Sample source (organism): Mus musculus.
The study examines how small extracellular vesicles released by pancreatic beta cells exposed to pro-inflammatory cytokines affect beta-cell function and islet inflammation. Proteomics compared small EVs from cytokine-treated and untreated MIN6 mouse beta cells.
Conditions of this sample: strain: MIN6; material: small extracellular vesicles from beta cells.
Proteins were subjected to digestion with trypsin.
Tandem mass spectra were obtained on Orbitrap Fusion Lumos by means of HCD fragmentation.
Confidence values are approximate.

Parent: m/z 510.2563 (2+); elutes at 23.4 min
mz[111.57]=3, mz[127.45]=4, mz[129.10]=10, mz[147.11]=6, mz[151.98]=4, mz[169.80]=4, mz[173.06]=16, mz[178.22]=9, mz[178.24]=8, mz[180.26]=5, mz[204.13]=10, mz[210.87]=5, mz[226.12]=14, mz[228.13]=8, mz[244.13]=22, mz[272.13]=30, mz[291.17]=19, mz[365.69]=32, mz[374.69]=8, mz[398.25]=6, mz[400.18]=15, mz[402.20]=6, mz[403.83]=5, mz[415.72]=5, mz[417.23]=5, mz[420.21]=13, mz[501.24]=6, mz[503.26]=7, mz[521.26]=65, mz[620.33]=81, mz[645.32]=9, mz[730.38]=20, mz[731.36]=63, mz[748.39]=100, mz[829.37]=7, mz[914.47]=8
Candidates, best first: {"DGVQVTESGK": "99%"}
PTMs: none; Formula: C41H70N12O18; Precursor error: +4.8 ppm; Share of listed intensity explained: 84%; Backbone bonds with an ion: 8 of 9; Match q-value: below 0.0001; Protein: Peroxidasin homolog (Pxdn, Q3UQ28); Location: 558-567; Species: Mus musculus; Neutral mass: 1018.498 Da; Order taken from the database: D1-G2
Labelled peaks: y(7) (748.39); y(6) (620.33); y(5) (521.26); y(7)-NH3 (731.36); y(7)-H2O^2+ (365.69); b(3) (272.13); a(3) (244.13); y(7)-H2O (730.38); y(3) (291.17); b(2) (173.06); b(4) (400.18); y(4) (420.21); y(1)-H2O (129.10); y(2) (204.13); internal-VQ (228.13); y(7)^2+ (374.69); prec-H2O^2+ (501.24); y(4)-H2O (402.20); y(1) (147.11); y(8)-NH3^2+ (415.72)